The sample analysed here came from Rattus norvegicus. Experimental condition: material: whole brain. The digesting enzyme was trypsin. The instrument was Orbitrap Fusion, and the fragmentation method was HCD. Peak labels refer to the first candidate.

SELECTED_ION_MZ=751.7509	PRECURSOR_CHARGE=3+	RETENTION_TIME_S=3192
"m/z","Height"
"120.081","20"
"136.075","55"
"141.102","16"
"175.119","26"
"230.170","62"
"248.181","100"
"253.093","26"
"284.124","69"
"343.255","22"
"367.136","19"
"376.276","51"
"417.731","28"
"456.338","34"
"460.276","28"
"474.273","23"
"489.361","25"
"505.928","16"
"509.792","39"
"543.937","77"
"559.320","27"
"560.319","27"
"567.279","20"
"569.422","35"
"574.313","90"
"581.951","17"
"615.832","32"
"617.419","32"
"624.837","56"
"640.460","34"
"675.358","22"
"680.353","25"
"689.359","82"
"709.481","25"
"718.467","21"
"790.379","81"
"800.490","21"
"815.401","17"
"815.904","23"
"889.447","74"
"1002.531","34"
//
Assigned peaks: 376.276 y1, 489.361 y2, 617.419 y4, 718.467 y5, 790.379 b5, 889.447 b6, 1002.531 b7, 120.081 imm. F, 230.170 cleaved tag
Peptide call: [TMT6plex]-TDNTEVLLSADFTGAIK[TMT6plex]
Est. probability: 0.90
Also possible: none in contention
Elemental formula: C94[13C]8H167N21[15N]2O33
Theoretical neutral mass: 2252.2306 Da
Bonds covered: 7 of 16
Protein match: WD repeat-containing protein 44 (Wdr44, A0A0G2K7S6)
Residues: 893-909
Measured neutral mass: 2252.231 Da
Probably mixed in: [TMT6plex]-ILIAC[Carbamidomethyl]LYEENEDGEVVR (3+, m/z 751.05): 175.119 y1, 456.338 b2, 559.320 y5, 569.422 b3, 640.460 b4, 800.490 b5